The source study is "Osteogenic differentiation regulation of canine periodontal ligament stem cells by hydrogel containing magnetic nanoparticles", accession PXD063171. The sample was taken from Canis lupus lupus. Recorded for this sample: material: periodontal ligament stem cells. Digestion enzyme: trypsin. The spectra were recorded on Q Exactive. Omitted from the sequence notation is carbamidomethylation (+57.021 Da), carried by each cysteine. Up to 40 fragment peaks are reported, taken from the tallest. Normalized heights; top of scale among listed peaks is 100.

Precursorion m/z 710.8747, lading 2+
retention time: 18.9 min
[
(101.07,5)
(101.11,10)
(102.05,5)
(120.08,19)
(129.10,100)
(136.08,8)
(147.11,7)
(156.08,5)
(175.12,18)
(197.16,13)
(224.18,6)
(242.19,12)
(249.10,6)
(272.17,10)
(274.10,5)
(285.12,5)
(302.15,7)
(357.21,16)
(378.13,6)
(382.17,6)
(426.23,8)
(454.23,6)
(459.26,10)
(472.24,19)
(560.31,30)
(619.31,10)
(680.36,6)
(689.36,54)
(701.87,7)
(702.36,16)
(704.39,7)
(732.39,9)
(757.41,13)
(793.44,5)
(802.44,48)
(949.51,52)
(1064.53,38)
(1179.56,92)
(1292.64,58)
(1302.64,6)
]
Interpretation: KLDDFIETGNIR (confidence 99%)
Chemical formula: C62H101N17O21 | Precursor mass error: -0.7 ppm | Cleavages seen: 9 of 11 | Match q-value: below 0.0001 | Organism: Canis lupus | Measured neutral mass: 1419.735 Da | Residues the ladder does not order: G9-I11
Explained peaks:
1179.56 y10
1292.64 y11
689.36 y6
949.51 y8
802.44 y7
1064.53 y9
560.31 y5
472.24 b4
120.08 F immonium
175.12 y1
357.21 b3
702.36 p-NH3^2
242.19 b2
459.26 y4
101.11 a1
619.31 b5
732.39 b6
701.87 p-H2O^2
454.23 b4-H2O
224.18 b2-H2O
378.13 int(DDF)
102.05 E immonium